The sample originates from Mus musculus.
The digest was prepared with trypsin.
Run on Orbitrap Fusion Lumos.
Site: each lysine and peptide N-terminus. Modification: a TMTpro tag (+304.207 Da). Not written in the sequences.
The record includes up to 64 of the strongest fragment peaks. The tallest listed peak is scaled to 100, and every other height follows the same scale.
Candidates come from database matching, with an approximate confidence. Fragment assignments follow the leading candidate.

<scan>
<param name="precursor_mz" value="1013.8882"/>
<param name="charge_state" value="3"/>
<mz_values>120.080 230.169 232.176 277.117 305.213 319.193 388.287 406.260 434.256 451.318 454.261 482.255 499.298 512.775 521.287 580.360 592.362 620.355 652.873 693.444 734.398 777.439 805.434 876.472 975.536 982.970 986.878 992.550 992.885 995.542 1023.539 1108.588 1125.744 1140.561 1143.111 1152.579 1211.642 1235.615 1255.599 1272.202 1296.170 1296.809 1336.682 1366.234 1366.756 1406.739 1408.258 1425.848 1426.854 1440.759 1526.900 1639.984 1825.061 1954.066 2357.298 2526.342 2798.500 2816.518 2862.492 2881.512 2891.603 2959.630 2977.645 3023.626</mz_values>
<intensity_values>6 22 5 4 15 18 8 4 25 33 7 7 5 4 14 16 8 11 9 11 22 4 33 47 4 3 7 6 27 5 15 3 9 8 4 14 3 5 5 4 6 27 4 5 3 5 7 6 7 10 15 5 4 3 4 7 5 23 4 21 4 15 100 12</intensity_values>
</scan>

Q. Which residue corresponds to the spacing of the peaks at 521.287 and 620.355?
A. A difference of 99.068 is observed; it matches valine (V), residue mass 99.068.

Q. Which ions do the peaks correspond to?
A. 451.318: y(1) | 580.360: y(2) | 693.444: y(3) | 1125.744: y(4) | 1296.809: y(6) | 1425.848: y(7) | 1526.900: y(8) | 1639.984: y(9) | 434.256: b(1) | 521.287: b(2) | 620.355: b(3) | 734.398: b(4) | 805.434: b(5) | 876.472: b(6) | 1023.539: b(7) | 1152.579: b(8) | 1235.615: b(9)-CH4SO | 406.260: a(1) | 592.362: a(3) | 777.439: a(5) | 995.542: a(7) | 992.550: parent-CH4SO+++ | 277.117: internal FE | 120.080: imm(F) | 305.213: whole tag | 1426.854: y(7) iso1

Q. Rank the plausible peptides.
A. ESVNAAFEM[+15.9949]TLTEGNKLEK
Confidence in the match: 0.99

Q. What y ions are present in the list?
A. y1, y2, y3, y4, y6, y7, y8 and y9.

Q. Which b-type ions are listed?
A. b1, b2, b3, b4, b5, b6, b7 and b8.